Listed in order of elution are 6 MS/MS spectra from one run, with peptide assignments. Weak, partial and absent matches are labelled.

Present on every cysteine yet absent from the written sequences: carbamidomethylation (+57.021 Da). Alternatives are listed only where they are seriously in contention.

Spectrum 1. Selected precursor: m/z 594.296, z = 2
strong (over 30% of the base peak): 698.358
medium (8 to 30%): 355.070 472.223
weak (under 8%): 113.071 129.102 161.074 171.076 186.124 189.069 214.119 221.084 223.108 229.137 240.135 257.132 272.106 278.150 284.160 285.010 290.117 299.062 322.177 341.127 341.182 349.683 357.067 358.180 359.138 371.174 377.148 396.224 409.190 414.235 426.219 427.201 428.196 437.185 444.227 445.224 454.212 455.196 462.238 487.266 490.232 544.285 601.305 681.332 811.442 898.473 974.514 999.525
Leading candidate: GMTSLPGGPQSR - very high
Calculated mass: 1186.5765 Da; Protein: Disintegrin and metalloproteinase domain-containing protein 33 (ADAM33, Q9BZ11)
Assignments:
  698.358 y7
  472.223 b5-H2O
  359.138 b4-H2O
  490.232 b5
  898.473 y9
  462.238 a5
  290.117 b3
  601.305 y6
  349.683 y7^2
  811.442 y8
  189.069 b2
  544.285 y5
  161.074 a2
  272.106 b3-H2O
  377.148 b4
  999.525 y10
  487.266 y4
  681.332 y7-NH3

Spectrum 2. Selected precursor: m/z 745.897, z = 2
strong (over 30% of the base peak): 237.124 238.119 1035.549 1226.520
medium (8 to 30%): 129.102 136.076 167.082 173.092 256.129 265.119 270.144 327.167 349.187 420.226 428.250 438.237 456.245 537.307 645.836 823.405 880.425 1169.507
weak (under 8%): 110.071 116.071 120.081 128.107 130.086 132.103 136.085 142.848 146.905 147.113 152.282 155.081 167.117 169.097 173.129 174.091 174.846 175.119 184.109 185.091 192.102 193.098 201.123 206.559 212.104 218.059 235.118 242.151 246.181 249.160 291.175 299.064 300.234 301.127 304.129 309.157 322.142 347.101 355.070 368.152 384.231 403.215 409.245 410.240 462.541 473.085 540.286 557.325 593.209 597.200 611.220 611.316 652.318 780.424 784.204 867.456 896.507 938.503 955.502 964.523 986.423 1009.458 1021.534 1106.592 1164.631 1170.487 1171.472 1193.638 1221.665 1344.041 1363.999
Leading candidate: SLPSAPASKDPIGPGP - very high
Calculated mass: 1489.7777 Da; Protein: Leucine-rich repeat-containing protein 3 (LRRC3, Q9BY71)
Assignments:
  1035.549 y11
  238.119 int PSA-H2O
  438.237 b5-H2O
  327.167 y4
  270.144 y3
  537.307 y6
  256.129 int PSA
  645.836 y14^2
  456.245 b5
  428.250 a5
  173.092 y2
  309.157 y4-H2O
  867.456 y9
  201.123 b2
  611.316 b13^2
  652.318 y7
  173.129 a2
  1221.665 b13
  1193.638 y13
  155.081 y2-H2O
  938.503 y10
  1164.631 b12
  780.424 y8
  116.071 y1
  1106.592 y12
  212.104 int GPG

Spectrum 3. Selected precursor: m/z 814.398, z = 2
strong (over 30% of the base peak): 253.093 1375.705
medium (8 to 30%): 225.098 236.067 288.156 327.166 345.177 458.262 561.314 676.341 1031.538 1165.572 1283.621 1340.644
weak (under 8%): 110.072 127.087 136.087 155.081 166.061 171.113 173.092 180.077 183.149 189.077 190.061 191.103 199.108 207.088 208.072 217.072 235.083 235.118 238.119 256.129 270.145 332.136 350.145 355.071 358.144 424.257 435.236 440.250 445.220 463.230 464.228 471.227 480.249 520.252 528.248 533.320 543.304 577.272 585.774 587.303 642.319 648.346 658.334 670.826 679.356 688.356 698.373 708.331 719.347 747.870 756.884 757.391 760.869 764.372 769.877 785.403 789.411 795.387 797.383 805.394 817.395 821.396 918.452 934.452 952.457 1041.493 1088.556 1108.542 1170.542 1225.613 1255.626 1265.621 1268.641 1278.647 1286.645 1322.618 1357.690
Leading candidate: DHPLGGVHPMELGPTA - very high
Calculated mass: 1626.7824 Da; Protein: Disintegrin and metalloproteinase domain-containing protein 33 (ADAM33, Q9BZ11)
Assignments:
  253.093 b2
  1375.705 y14
  288.156 y3
  1283.621 b12
  1340.644 b13
  345.177 y4
  1165.572 y12
  225.098 a2
  327.166 y4-H2O
  458.262 y5
  676.341 b7
  561.314 int PLGGVH
  1170.542 b11
  805.394 precursor-H2O^2
  235.083 b2-H2O
  463.230 b4
  199.108 int PT
  110.072 Imm-H
  173.092 y2-H2O
  688.356 y14^2
  795.387 b8-H2O
  350.145 b3
  256.129 int GPT
  952.457 y9
  191.103 y2
  760.869 b15-H2O^2
  270.145 y3-H2O
  471.227 int PMEL
  435.236 a4
  171.113 int LG
  1357.690 y14-H2O
  1041.493 b10
  797.383 y8-H2O
  1108.542 y11
  642.319 b12^2
  1278.647 y13
  934.452 y9-H2O
  440.250 y5-H2O
  520.252 b5
  528.248 int PMELG
  769.877 b15^2
  235.118 int HP
  679.356 y14-H2O^2
  358.144 int PME
  757.391 y15^2 13C
  587.303 y6
  756.884 y15^2
  585.774 b11^2
  670.826 b13^2
  445.220 b4-H2O
  332.136 b3-H2O
  155.081 int GP
  658.334 b7-H2O
  719.347 b14^2
  1255.626 a12
  238.119 int GPT-H2O
  648.346 a7
  577.272 b6
  127.087 int GP-CO
  424.257 int PLGGV
  1265.621 b12-H2O

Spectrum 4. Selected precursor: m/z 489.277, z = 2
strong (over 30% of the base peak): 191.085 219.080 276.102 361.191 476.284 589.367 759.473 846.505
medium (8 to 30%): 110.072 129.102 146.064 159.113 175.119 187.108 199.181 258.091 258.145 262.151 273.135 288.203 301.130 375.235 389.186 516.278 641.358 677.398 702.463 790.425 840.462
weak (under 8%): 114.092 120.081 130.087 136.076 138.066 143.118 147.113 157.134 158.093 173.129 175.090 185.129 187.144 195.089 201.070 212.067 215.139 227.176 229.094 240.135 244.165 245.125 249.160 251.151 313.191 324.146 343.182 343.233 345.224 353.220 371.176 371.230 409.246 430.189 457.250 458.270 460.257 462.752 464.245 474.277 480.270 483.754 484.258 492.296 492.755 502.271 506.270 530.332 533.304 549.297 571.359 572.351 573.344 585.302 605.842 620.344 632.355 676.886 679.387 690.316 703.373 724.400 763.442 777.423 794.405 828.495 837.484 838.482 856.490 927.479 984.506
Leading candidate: MSGLITLSR - very high
Calculated mass: 976.5376 Da; Protein: Disintegrin and metalloproteinase domain-containing protein 33 (ADAM33, Q9BZ11)
Assignments:
  589.367 y5
  476.284 y4
  759.473 y7
  846.505 y8
  361.191 a4
  276.102 b3
  191.085 a2
  219.080 b2
  258.091 b3-H2O
  258.145 int SGL
  389.186 b4
  175.119 y1
  375.235 y3
  199.181 int LI-CO
  262.151 y2
  371.230 int SGLI
  187.144 int IT-CO
  828.495 y8-H2O
  201.070 b2-H2O
  474.277 a5
  215.139 int IT
  502.271 b5
  227.176 int LI
  245.125 y2-NH3
  484.258 b5-H2O
  571.359 y5-H2O
  480.270 precursor-H2O^2
  158.093 y1-NH3
  240.135 int SGL-H2O
  458.270 y4-H2O
  585.302 b6-H2O
  371.176 b4-H2O

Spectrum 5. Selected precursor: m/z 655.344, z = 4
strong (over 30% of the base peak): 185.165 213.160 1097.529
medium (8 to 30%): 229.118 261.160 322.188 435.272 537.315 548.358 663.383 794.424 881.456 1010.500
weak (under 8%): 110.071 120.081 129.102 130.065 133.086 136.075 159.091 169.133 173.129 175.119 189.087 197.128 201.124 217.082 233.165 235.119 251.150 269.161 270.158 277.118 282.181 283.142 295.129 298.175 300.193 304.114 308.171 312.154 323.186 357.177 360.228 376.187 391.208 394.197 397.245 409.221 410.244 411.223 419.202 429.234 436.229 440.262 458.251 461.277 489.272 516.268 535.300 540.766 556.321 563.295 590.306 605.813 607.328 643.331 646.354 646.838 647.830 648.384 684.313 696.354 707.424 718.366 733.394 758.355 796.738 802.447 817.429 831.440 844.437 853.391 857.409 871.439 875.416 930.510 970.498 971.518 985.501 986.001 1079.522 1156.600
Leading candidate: VLQGHIPGQPVTPHWVLDGQPWR selected as M+1 - moderate; or VLQGHIPGQ(deam)PVTPHWVLDGQPWR - very low
The extra dalton could be deamidation or an isotope peak.
Protein: Disintegrin and metalloproteinase domain-containing protein 33 (ADAM33, Q9BZ11)
Assignments for the leading candidate:
  185.165 a2
  213.160 b2
  844.437 y14^2
  648.384 b6
  175.119 y1
  930.510 b9
  643.331 y5
  458.251 y3
  758.355 y6
  283.142 int PGQ
  871.439 y7
  986.001 y17^2 13C
  802.447 b8
  718.366 int PVTPHW
  535.300 b5
  308.171 int GHI
  436.229 y7^2
  985.501 y17^2
  970.498 y8
  563.295 y14^3
  159.091 Imm-W
  1156.600 y9
  110.071 Imm-H
  298.175 int PVT

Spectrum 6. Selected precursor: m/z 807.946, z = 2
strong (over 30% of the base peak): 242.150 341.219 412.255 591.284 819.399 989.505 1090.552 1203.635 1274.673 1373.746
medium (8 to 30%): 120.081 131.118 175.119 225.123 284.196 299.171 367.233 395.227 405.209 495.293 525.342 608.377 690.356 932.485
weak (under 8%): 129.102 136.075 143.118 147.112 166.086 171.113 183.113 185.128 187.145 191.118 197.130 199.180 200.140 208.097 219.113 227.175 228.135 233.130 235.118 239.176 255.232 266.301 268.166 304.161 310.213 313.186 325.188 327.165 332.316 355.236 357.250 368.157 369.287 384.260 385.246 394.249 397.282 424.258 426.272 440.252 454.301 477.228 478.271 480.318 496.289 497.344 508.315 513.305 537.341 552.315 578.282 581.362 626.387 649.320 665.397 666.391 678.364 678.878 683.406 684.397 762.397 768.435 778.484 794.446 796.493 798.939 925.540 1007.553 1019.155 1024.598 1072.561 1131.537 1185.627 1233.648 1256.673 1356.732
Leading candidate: IQVALTGLEVWTER - very high
Calculated mass: 1613.8777 Da; Protein: Disintegrin and metalloproteinase domain-containing protein 33 (ADAM33, Q9BZ11)
Assignments:
  242.150 b2
  1090.552 y9
  989.505 y8
  341.219 b3
  1274.673 y11
  1373.746 y12
  591.284 y4
  819.399 y6
  1203.635 y10
  412.255 b4
  690.356 y5
  405.209 y3
  225.123 b2-NH3
  608.377 b6-H2O
  932.485 y7
  284.196 int VAL
  175.119 y1
  525.342 b5
  395.227 b4-NH3
  299.171 int QVA
  626.387 b6
  683.406 b7
  497.344 a5
  385.246 int VALT
  925.540 b9
  228.135 int QV
  171.113 int VA
  200.140 int QV-CO
  796.493 b8
  384.260 a4
  304.161 y2
  394.249 b4-H2O
  665.397 b7-H2O
  1185.627 y10-H2O
  778.484 b8-H2O
  185.128 int AL
  798.939 precursor-H2O^2
  508.315 b5-NH3
  1024.598 b10
  1256.673 y11-H2O
  143.118 int VA-CO
  678.364 y12-H2O^2

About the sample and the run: Sample: Homo sapiens. MS/MS fragmentation: HCD.